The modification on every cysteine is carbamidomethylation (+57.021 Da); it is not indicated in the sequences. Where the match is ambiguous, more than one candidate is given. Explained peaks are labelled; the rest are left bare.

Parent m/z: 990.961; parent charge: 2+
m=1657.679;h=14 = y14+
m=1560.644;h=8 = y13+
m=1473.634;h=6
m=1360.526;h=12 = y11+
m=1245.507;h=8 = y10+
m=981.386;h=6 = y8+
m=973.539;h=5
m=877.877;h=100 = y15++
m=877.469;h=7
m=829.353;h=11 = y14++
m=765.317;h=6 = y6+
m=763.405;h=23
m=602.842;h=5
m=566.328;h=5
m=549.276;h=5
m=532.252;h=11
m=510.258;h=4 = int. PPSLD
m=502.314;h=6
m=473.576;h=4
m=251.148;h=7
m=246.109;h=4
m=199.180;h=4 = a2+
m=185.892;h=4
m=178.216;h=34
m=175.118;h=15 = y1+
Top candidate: LLPPSLDTYSECSEVDR
Certainty: very strong
Mods: only the fixed ones
Molecular formula: C84H133N21O32S
Intensity explained: 60%
Cleavages seen: 8 of 16
Protein's organism: Homo sapiens
Observed mass: 1979.907 Da
Order taken from the database: S5-L6, T8-Y9, S10-E11, C12-D16

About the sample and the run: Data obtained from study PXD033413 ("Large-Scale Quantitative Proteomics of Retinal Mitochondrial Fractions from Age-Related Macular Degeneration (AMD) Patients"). Sample origin: Homo sapiens. Sample details: material: retinal pigment epithelium, organelle-enriched fraction; clinical group: no AMD (Minnesota Grading System stage 1). Enzyme used for proteolysis: trypsin. Instrument | Orbitrap Fusion Lumos.